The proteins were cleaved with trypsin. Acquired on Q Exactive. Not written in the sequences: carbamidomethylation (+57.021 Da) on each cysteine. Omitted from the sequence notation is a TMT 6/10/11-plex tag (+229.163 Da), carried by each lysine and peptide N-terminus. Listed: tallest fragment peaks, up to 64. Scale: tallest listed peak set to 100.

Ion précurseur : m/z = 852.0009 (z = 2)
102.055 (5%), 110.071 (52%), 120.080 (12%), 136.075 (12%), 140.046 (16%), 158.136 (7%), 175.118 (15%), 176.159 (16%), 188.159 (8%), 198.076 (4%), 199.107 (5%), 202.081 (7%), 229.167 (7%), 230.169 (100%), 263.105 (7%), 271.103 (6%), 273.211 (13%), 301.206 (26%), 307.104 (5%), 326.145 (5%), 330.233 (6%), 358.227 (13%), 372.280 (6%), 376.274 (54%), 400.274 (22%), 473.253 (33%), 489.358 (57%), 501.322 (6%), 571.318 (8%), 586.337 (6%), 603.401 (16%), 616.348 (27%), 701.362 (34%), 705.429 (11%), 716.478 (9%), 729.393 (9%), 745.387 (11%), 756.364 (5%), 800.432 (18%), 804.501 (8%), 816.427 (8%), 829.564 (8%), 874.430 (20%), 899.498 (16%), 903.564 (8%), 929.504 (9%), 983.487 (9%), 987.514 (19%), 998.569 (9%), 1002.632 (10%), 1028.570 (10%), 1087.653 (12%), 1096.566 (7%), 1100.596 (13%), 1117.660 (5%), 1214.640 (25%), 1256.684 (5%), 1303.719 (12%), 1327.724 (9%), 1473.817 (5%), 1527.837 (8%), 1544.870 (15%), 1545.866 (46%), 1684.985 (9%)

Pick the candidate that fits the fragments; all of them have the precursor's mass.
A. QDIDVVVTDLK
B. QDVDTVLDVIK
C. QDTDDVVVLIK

Choose A, QDIDVVVTDLK. Matched b and y fragment ions: 16 for A, 6 for B and 6 for C.

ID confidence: 99%
What each peak is: 230.169: cleaved tag; 489.358: y2; 376.274: y1; 701.362: b4; 473.253: b2; 1214.640: b9; 800.432: b5; 899.498: b6; 358.227: b1; 705.429: y4; 1002.632: y7; 998.569: b7; 1327.724: b10; 804.501: y5; 903.564: y6; 586.337: b3; 330.233: a1; 1117.660: y8